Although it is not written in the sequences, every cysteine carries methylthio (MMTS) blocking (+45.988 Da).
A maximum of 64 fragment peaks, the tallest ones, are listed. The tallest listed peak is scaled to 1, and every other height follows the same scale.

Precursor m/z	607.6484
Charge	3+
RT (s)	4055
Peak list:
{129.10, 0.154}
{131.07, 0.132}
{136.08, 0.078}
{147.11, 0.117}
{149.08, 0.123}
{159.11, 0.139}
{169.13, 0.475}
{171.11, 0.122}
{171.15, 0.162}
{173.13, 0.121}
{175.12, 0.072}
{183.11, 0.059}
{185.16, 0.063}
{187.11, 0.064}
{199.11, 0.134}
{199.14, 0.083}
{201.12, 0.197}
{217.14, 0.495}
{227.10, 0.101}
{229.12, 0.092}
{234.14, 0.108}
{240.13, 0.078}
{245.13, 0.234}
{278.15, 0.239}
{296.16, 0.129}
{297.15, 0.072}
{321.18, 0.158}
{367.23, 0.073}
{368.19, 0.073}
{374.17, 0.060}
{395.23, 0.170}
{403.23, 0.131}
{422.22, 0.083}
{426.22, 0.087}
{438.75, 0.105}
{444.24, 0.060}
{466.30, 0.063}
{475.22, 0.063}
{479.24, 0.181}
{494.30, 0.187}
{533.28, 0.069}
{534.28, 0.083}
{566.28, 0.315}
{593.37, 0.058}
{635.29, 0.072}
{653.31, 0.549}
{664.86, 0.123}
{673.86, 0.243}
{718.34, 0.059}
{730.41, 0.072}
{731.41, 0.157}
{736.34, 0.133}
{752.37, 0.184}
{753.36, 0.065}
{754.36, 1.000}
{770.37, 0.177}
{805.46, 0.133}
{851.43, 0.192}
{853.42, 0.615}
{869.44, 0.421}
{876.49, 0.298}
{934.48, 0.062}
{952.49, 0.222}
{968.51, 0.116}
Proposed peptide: LMETPPTVVVTSSGTSSK (0.99)
PTMs: none | Elemental formula: C77H133N19O29S | Error: -0.2 ppm | Matched intensity: 72% | Protein match: Uncharacterized protein (AXG93_1823s1020, A0A176VWK6) | Protein positions: 946-963 | Observed mass: 1819.923 Da | Residues whose order the peaks leave open: L1-M2, P5-T7
Peak assignments: [(129.10, "y1-H2O"), (147.11, "y1"), (171.11, "int. TP-CO"), (171.15, "int. VV-CO"), (173.13, "int. TV-CO"), (183.11, "int. TV-H2O"), (199.11, "int. TP"), (199.14, "int. VV"), (201.12, "int. TV"), (217.14, "a2"), (234.14, "y2"), (245.13, "b2"), (278.15, "int. TPP-H2O"), (296.16, "int. TPP"), (321.18, "y3"), (374.17, "b3"), (395.23, "int. PPTV"), (422.22, "y4"), (475.22, "b4"), (479.24, "y5"), (494.30, "int. PPTVV"), (566.28, "y6"), (593.37, "int. PPTVVV"), (635.29, "y7-H2O"), (653.31, "y7"), (664.86, "y14-H2O++"), (673.86, "y14++"), (736.34, "y8-H2O"), (752.37, "b7-H2O"), (754.36, "y8"), (770.37, "b7"), (851.43, "b8-H2O"), (853.42, "y9"), (869.44, "b8"), (934.48, "y10-H2O"), (952.49, "y10"), (968.51, "b9")]

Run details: This sample is of Marchantia polymorpha origin. The protease here was trypsin. The spectra come from Orbitrap Exploris 480, and fragmentation was by HCD.